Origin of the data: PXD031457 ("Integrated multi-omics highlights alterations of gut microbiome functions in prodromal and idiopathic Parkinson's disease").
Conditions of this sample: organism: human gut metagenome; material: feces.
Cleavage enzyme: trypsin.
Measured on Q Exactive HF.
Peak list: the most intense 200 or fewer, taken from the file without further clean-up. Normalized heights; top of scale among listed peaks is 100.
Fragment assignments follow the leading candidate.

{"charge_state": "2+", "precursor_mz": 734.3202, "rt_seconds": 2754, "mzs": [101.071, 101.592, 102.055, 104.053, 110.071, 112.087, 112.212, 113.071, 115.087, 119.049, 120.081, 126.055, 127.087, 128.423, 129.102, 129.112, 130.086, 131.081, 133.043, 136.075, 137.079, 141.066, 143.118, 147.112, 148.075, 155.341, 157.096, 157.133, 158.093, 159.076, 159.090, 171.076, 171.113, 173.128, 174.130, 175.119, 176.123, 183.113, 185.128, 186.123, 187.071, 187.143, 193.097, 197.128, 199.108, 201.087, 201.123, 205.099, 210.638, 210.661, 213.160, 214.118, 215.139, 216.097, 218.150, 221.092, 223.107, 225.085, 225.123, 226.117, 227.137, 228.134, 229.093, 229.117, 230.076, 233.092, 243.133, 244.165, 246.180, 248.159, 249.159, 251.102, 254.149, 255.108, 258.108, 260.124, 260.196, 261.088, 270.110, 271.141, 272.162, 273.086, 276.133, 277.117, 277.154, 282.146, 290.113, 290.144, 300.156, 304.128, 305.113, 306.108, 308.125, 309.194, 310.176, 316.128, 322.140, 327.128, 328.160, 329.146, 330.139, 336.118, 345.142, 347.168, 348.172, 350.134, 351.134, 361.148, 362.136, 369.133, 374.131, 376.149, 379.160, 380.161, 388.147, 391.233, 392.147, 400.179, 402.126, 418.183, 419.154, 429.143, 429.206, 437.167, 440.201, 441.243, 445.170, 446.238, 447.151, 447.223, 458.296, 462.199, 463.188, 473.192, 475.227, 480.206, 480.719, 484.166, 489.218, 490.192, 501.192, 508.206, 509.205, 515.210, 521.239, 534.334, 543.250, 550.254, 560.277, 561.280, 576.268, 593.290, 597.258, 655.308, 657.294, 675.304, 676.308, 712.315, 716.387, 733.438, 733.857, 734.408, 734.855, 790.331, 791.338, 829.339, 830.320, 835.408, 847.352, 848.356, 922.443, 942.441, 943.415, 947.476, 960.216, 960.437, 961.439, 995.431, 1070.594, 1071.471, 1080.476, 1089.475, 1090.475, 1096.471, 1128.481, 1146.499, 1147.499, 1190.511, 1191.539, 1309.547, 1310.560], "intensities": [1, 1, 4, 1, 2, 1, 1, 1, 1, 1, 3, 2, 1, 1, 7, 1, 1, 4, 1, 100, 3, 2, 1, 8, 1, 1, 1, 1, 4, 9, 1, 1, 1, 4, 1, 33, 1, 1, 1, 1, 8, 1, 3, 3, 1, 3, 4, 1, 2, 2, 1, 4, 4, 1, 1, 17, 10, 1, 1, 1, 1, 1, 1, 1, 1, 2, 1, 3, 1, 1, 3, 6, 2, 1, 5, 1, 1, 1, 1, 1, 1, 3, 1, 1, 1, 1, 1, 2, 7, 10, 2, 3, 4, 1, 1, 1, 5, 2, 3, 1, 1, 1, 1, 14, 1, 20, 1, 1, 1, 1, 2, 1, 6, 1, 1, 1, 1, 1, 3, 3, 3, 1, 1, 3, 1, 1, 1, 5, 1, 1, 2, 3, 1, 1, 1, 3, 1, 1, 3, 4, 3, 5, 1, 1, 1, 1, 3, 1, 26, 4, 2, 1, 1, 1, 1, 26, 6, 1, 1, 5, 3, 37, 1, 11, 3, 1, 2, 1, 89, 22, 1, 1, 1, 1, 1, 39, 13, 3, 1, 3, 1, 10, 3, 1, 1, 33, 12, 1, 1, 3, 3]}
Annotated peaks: y(1) +R 175.119 | y(2) +D 290.144 | y(3) +G 347.168 | y(4) +V 446.238 | y(5) +N 560.277 | y(6) +D 675.304 | y(7) +D 790.331 | y(8) +G 847.352 | y(9) +I 960.437 | y(9)^2 480.719 | y(10) +E 1089.475 | y(11) +G 1146.499 | b(2) +AS 159.076 | b(3) +Y 322.140 | b(4) +G 379.160 | b(5) +E 508.206 | y(1)-NH3 158.093 | y(3)-NH3 330.139 | y(4)-NH3 429.206 | y(5)-NH3 543.250 | y(6)-H2O 657.294 | y(8)-H2O 829.339 | y(8)-NH3 830.320 | y(9)-NH3 943.415 | y(10)-H2O 1071.471 | y(11)-H2O 1128.481 | b(2)-H2O 141.066 | b(3)-H2O 304.128 | b(4)-H2O 361.148 | b(5)-H2O 490.192 | a(2) 131.081 | a(5) 480.206 | int(VG-CO) 129.102 | int(IG-CO) 143.118 | int(VG) 157.096 | int(IG) 171.113 | int(NV-CO) 186.123 | int(GE) 187.071 | int(YG-CO) 193.097 | int(NV) 214.118 | int(EI-CO) 215.139 | int(YG) 221.092 | int(SY-CO) 223.107 | int(EI-H2O) 225.123 | int(DN) 230.076 | int(SY-H2O) 233.092 | int(EI) 243.133 | int(SY) 251.102 | int(NVG) 271.141 | int(GEI-H2O) 282.146 | int(SYG-H2O) 290.113 | int(GEI) 300.156 | int(SYG) 308.125 | int(DNV) 329.146 | int(YGE) 350.134 | int(GDDN) 402.126 | int(SYGE) 437.167 | immonium E 102.055 | immonium R-NH3 112.087 | immonium R 129.112 | immonium Y 136.075 | immonium Y 13C 137.079 | y(1) 13C 176.123 | y(3) 13C 348.172 | int(YGE) 13C 351.134 | b(4) 13C 380.161 | b(5) 13C 509.205 | y(5) 13C 561.280 | y(6) 13C 676.308 | y(7) 13C 791.338 | y(8) 13C 848.356 | y(9) 13C 961.439 | y(10) 13C 1090.475 | y(11) 13C 1147.499
Candidates, best first:
  ASYGEIGDDNVGDR	99%
Mods: none | Calculated monoisotopic mass: 1466.6274 Da | Matched intensity: 75% | Measured neutral mass: 1466.626 Da | Stretches of unproven order: A1-S2